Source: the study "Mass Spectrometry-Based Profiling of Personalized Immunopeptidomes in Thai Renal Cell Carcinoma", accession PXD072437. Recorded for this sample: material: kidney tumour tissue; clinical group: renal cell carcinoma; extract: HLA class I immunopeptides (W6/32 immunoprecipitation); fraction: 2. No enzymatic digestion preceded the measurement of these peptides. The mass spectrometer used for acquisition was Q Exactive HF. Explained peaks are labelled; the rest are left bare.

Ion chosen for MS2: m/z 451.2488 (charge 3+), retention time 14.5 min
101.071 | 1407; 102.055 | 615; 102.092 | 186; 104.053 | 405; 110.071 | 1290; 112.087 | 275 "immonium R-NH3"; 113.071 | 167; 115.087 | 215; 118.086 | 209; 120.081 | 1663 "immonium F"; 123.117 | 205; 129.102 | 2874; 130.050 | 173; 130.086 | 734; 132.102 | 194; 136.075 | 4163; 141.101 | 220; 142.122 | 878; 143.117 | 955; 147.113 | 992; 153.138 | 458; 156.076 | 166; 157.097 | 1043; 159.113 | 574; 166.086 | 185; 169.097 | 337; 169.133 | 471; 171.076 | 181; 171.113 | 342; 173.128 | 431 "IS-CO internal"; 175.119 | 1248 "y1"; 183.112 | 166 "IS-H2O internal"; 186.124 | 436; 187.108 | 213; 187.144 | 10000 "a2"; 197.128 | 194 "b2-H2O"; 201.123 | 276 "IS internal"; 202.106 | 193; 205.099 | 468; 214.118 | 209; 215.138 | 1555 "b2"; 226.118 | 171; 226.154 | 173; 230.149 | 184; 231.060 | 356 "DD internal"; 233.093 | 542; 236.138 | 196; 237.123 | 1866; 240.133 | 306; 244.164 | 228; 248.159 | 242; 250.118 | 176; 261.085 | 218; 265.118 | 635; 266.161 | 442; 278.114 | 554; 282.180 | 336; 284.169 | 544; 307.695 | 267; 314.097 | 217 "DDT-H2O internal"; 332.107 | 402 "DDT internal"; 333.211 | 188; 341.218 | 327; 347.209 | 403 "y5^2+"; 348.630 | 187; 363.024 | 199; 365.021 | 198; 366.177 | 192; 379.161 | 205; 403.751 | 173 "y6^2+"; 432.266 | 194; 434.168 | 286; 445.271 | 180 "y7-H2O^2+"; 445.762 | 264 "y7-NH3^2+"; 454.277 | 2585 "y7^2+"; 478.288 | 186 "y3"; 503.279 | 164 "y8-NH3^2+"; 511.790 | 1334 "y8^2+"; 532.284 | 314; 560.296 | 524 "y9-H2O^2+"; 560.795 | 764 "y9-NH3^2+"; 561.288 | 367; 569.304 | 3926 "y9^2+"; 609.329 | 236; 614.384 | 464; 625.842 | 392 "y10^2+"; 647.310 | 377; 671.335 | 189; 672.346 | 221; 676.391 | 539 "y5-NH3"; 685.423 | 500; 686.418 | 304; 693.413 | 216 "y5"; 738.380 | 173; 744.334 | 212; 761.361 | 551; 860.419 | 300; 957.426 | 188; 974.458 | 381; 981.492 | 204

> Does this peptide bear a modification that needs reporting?
Negative.

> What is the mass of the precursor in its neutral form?
From (m/z − 1.00728) × 3 we get 1350.725 Da.

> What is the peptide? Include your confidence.
1) TIDDTISKFRR 0.99

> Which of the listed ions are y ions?
y1, y3, y5, y6, y7, y8, y9 and y10.

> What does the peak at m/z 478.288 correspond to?
m/z 478.288 corresponds to y3, i.e. the last 3 residues (FRR), charge 1+.

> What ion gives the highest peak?
At m/z 187.144: a2, corresponding to the first 2 residues (TI), charge 1+, minus CO.

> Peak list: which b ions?
b2.